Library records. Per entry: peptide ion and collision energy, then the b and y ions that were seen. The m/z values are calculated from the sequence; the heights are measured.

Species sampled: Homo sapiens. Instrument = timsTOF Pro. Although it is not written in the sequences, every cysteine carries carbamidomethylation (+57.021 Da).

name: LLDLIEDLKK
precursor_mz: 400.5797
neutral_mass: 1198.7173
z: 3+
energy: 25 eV
mz: [252.1630, 275.2078, 342.2024, 388.2918, 455.2864, 503.3188, 543.8239, 632.3614, 745.4454, 858.5295, 973.5565]
intensity: [999, 237, 669, 830, 195, 220, 406, 999, 660, 339, 508]
ann: ["y(4)(2+)", "y(2)", "b(3)", "y(3)", "b(4)", "y(4)", "y(9)(2+)", "y(5)", "y(6)", "y(7)", "y(8)"]

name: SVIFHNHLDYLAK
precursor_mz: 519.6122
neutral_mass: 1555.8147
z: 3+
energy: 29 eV
mz: [218.1499, 300.1918, 331.2340, 418.2141, 447.2602, 487.2587, 494.2973, 532.2696, 555.7881, 609.3243, 613.8013, 629.3224, 670.3433, 685.8644, 698.3621, 705.8619, 722.4083, 735.3986, 859.4672, 973.5101, 1063.5320, 1110.5691, 1226.5953]
intensity: [380, 557, 530, 374, 197, 564, 387, 455, 333, 523, 435, 999, 299, 408, 313, 605, 679, 380, 136, 557, 156, 578, 279]
ann: ["y(2)", "b(3)", "y(3)", "b(7)(2+)", "b(4)", "y(8)(2+)", "y(4)", "b(9)(2+)", "y(9)(2+)", "y(5)", "b(10)(2+)", "y(10)(2+)", "b(11)(2+)", "y(11)(2+)", "b(6)", "b(12)(2+)", "y(6)", "y(12)(2+)", "y(7)", "y(8)", "b(9)", "y(9)", "b(10)"]

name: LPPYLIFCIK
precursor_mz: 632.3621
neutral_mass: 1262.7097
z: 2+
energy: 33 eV
mz: [211.1441, 308.1969, 420.2275, 471.2602, 567.2960, 584.3442, 680.3800, 697.4283, 793.4641, 844.4968, 956.5274, 1004.5274, 1053.5802, 1150.6329]
intensity: [421, 218, 421, 300, 556, 376, 473, 83, 999, 240, 496, 83, 969, 158]
ann: ["b(2)", "b(3)", "y(3)", "b(4)", "y(4)", "b(5)", "y(5)", "b(6)", "y(6)", "b(7)", "y(7)", "b(8)", "y(8)", "y(9)"]

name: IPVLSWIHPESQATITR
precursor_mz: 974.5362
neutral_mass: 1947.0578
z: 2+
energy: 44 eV
mz: [310.2125, 423.2966, 510.3286, 696.4079, 809.4920, 905.4687, 946.5509, 1002.5214, 1043.6036, 1139.5803, 1252.6644, 1438.7438, 1525.7758]
intensity: [535, 345, 440, 999, 119, 452, 500, 285, 297, 262, 297, 416, 119]
ann: ["b(3)", "b(4)", "b(5)", "b(6)", "b(7)", "y(8)", "b(8)", "y(9)", "b(9)", "y(10)", "y(11)", "y(12)", "y(13)"]

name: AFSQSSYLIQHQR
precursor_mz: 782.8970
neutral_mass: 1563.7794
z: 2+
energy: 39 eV
mz: [219.1128, 303.1775, 434.2034, 440.2365, 521.2354, 568.2950, 681.3791, 771.3308, 794.4631, 884.4149, 957.5265, 1044.5585, 1131.5906, 1259.6492, 1346.6812]
intensity: [862, 676, 235, 764, 382, 999, 989, 392, 343, 255, 225, 558, 372, 411, 392]
ann: ["b(2)", "y(2)", "b(4)", "y(3)", "b(5)", "y(4)", "y(5)", "b(7)", "y(6)", "b(8)", "y(7)", "y(8)", "y(9)", "y(10)", "y(11)"]

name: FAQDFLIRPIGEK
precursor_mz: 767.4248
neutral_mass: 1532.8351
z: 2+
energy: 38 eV
mz: [219.1128, 333.1768, 347.1714, 446.2609, 462.1983, 543.3137, 609.2667, 699.4148, 722.3508, 812.4988, 835.4349, 925.5829, 991.5359, 1072.6514, 1187.6783, 1201.6729, 1258.6942, 1315.7368, 1387.7368]
intensity: [383, 288, 308, 353, 477, 885, 323, 999, 373, 288, 164, 214, 129, 283, 283, 139, 109, 139, 104]
ann: ["b(2)", "y(3)", "b(3)", "y(4)", "b(4)", "y(5)", "b(5)", "y(6)", "b(6)", "y(7)", "b(7)", "y(8)", "b(8)", "y(9)", "y(10)", "b(10)", "b(11)", "y(11)", "b(12)"]

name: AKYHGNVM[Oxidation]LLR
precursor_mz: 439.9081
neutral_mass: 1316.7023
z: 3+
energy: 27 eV
mz: [279.1452, 288.2030, 336.1666, 363.2027, 381.2206, 385.7008, 401.2871, 500.2616, 548.3225, 557.2831, 559.7924, 647.3909, 671.3260, 761.4338, 770.3944, 818.4553, 955.5142]
intensity: [470, 420, 999, 596, 638, 646, 554, 201, 562, 336, 672, 487, 470, 604, 252, 126, 562]
ann: ["b(5)(2+)", "y(2)", "b(6)(2+)", "b(3)", "y(6)(2+)", "b(7)(2+)", "y(3)", "b(4)", "y(4)", "b(5)", "y(9)(2+)", "y(5)", "b(6)", "y(6)", "b(7)", "y(7)", "y(8)"]

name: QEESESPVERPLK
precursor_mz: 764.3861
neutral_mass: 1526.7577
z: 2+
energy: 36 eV
mz: [387.1510, 474.1831, 513.3508, 642.3933, 690.2577, 741.4617, 787.3104, 838.5145, 925.5466, 1054.5891, 1141.6212, 1171.5226, 1399.7063]
intensity: [601, 642, 795, 714, 275, 408, 214, 612, 999, 235, 316, 275, 500]
ann: ["b(3)", "b(4)", "y(4)", "y(5)", "b(6)", "y(6)", "b(7)", "y(7)", "y(8)", "y(9)", "y(10)", "b(10)", "y(12)"]

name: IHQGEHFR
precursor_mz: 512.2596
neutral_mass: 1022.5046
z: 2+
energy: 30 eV
mz: [251.1503, 379.2088, 459.2463, 565.2729, 588.2889, 645.3104, 702.3318, 773.3689, 849.4002, 910.4278]
intensity: [824, 412, 202, 473, 219, 999, 228, 841, 430, 333]
ann: ["b(2)", "b(3)", "y(3)", "b(5)", "y(4)", "y(5)", "b(6)", "y(6)", "b(7)", "y(7)"]

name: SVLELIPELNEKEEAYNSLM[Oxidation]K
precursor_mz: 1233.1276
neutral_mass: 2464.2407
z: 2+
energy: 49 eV
mz: [294.1482, 300.1918, 429.2344, 494.2643, 542.3184, 655.4025, 771.3705, 994.5819]
intensity: [536, 840, 637, 999, 666, 232, 434, 666]
ann: ["y(2)", "b(3)", "b(4)", "y(4)", "b(5)", "b(6)", "y(6)", "b(9)"]